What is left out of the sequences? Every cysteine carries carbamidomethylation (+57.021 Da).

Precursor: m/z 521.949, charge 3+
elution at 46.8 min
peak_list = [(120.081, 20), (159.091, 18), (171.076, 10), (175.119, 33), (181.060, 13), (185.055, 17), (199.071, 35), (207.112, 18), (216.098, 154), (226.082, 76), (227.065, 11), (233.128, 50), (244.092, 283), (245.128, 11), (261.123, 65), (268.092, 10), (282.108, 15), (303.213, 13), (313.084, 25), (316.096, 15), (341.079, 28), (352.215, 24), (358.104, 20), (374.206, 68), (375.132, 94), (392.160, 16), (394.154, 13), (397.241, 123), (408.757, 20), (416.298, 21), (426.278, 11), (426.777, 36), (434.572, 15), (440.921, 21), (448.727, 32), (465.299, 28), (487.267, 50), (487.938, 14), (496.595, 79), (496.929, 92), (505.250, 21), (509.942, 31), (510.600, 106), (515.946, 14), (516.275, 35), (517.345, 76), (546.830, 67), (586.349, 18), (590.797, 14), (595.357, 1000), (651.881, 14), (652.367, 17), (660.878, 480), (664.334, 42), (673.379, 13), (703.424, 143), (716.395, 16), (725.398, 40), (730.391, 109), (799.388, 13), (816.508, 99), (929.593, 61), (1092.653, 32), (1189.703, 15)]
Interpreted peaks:
  175.119 y1
  303.213 y2
  416.298 y3
  517.345 y4
  703.424 y5
  352.215 y5²⁺
  816.508 y6
  408.757 y6²⁺
  929.593 y7
  465.299 y7²⁺
  1092.653 y8
  546.830 y8²⁺
  1189.703 y9
  595.357 y9²⁺
  397.241 y9³⁺
  660.878 y10²⁺
  440.921 y10³⁺
  725.398 y11²⁺
  244.092 b2
  375.132 b3
  586.349 y9-H2O²⁺
  652.367 y10-NH3²⁺
  716.395 y11-H2O²⁺
  226.082 b2-H2O
  227.065 b2-NH3
  358.104 b3-NH3
  216.098 a2
  515.946 precursor-H2O³⁺
  516.275 precursor-NH3³⁺
  233.128 int(PY-CO)
  261.123 int(PY)
  374.206 int(PYL)
  392.160 int(MPY)
  505.250 int(MPYL)
  159.091 imm(W)
Peptide matches:
#1 NEMPYLLWTIKR 99%
Monoisotopic mass: 1562.8279 Da | Residues whose order the peaks leave open: none

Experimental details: Recorded for this sample: run type: standard. Fragmentation | HCD. The peptides are synthetic standards.